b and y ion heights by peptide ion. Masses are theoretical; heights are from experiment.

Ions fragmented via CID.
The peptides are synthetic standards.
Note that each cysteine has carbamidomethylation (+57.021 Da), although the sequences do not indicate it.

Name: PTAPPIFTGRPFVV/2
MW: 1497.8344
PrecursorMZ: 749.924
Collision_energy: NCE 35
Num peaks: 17
461.2758 2 y4
566.8293 2 y10 2+
577.3344 2 b6
615.3557 100 y11 2+
617.3770 1 y5
641.8508 2 b12 2+
650.8743 8 y12 2+
674.3984 4 y6
691.3850 12 b13 2+
724.4028 2 b7
775.4461 6 y7
825.4505 1 b8
922.5145 7 y8
1038.5731 3 b10
1132.6514 7 y10
1229.7041 13 y11
1300.7412 3 y12

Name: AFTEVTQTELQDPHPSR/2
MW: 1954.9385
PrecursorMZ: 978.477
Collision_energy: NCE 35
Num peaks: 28
359.2037 10 y3
449.2031 2 b4
496.2627 2 y4
548.2715 3 b5
593.3154 100 y5
649.3192 3 b6
704.8444 2 y12 2+
708.3423 13 y6
754.3786 2 y13 2+
777.3777 5 b7
818.8999 2 y14 2+
836.4009 10 y7
869.4238 8 y15 2+
878.4254 4 b8
942.9579 2 y16 2+
949.4850 12 y8
1007.4680 4 b9
1078.5276 9 y9
1120.5521 8 b10
1179.5753 19 y10
1248.6107 6 b11
1307.6339 7 y11
1363.6376 25 b12
1408.6815 20 y12
1507.7500 2 y13
1597.7493 14 b14
1636.7925 1 y14
1781.8341 1 b16

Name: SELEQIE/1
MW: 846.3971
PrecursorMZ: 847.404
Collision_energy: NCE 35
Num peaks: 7
330.1660 4 b3
389.2031 5 y3
459.2086 7 b4
518.2457 3 y4
587.2672 24 b5
631.3297 7 y5
700.3512 100 b6

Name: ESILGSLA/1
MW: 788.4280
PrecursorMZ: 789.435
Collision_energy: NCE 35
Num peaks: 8
330.1660 6 b3
347.1925 2 y4
443.2500 12 b4
460.2766 33 y5
500.2715 12 b5
573.3607 10 y6
587.3035 25 b6
700.3876 100 b7

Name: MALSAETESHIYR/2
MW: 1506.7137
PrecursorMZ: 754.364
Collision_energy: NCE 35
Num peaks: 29
316.1689 10 b3
338.1823 27 y2
403.2010 7 b4
451.2664 20 y3
453.2274 2 y7 2+
474.2381 4 b5
517.7487 5 y8 2+
553.2673 15 y9 2+
585.7766 6 b11 2+
588.3253 49 y4
596.7833 63 y10 2+
603.2807 7 b6
653.3253 100 y11 2+
667.3083 2 b12 2+
675.3573 62 y5
688.8439 28 y12 2+
704.3284 5 b7
804.3999 43 y6
833.3710 5 b8
905.4476 97 y7
920.4030 4 b9
1034.4901 90 y8
1057.4619 15 b10
1105.5272 60 y9
1170.5459 29 b11
1192.5593 63 y10
1305.6433 11 y11
1333.6093 16 b12
1376.6804 2 y12